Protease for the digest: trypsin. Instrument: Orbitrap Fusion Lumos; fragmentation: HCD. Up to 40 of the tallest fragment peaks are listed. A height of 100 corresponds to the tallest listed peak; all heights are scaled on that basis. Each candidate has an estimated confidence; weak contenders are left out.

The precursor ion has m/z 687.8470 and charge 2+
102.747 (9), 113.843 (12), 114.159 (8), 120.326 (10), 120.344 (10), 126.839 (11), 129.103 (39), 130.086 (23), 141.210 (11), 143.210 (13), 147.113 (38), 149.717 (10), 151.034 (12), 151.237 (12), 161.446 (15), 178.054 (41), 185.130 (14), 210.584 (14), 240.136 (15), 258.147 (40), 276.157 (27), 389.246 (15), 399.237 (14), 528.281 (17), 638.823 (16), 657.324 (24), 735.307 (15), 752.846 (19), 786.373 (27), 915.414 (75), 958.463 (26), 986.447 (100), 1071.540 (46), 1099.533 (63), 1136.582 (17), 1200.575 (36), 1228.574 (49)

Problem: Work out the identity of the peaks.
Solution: {"y1-H2O": 129.103, "y1-NH3": 130.086, "y1": 147.113, "AL internal": 185.130, "y2-H2O": 258.147, "y2": 276.157, "y3": 389.246, "b3": 399.237, "b4": 528.281, "b5": 657.324, "b6": 786.373, "b7": 915.414, "b8": 986.447, "a9": 1071.540, "b9": 1099.533, "y10-H2O": 1200.575, "b10": 1228.574}

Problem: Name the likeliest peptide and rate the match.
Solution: RLEEEQ[Deamidated]EALEK
Confidence: 0.99
Could also be: none close

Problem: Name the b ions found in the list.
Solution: b3, b4, b5, b6, b7, b8, b9 and b10.

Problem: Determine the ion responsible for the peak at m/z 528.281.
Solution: The ion b4 gives the peak at m/z 528.281; it corresponds to the first 4 residues (RLEE), charge 1+.

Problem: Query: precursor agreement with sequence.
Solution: theoretical_mz=687.8410; error=+8.7 ppm.